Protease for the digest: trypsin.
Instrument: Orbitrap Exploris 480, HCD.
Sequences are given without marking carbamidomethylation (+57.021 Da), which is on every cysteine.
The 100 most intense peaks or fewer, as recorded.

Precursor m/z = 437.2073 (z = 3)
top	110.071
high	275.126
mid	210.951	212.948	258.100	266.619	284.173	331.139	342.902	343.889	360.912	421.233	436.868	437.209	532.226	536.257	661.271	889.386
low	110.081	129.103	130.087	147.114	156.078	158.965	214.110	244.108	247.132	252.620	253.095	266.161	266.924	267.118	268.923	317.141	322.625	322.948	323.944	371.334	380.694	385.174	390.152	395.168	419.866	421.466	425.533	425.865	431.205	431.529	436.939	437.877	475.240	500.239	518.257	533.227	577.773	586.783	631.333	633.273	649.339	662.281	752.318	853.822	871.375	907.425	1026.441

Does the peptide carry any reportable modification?
Modifications to report: none.

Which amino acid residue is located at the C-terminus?
The residue is lysine (K).

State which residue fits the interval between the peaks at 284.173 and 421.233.
The gap amounts to 137.060; the matching residue is histidine (H) at residue mass 137.059.

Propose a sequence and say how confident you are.
HHQEEIDHHK
Confidence in the match: confident

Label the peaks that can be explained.
147.114: y1+; 284.173: y2+; 421.233: y3+; 536.257: y4+; 649.339: y5+; 907.425: y7+; 518.257: y8++; 586.783: y9++; 275.126: b2+; 532.226: b4+; 266.619: b4++; 661.271: b5+; 331.139: b5++; 889.386: b7+; 1026.441: b8+; 129.103: y1-H2O+; 130.087: y1-NH3+; 266.161: y2-H2O+; 631.333: y5-H2O+; 380.694: y6-H2O++; 577.773: y9-H2O++; 385.174: b3-H2O+; 258.100: b4-NH3++; 322.625: b5-NH3++; 871.375: b7-H2O+; 247.132: a2+; 633.273: a5+; 431.205: p-H2O+++; 431.529: p-NH3+++; 437.209: p+++; 253.095: int. DH; 390.152: int. DHH; 395.168: int. HQE; 500.239: int. QEEI; 110.071: immonium H; 267.118: b4++ isotope; 533.227: b4+ isotope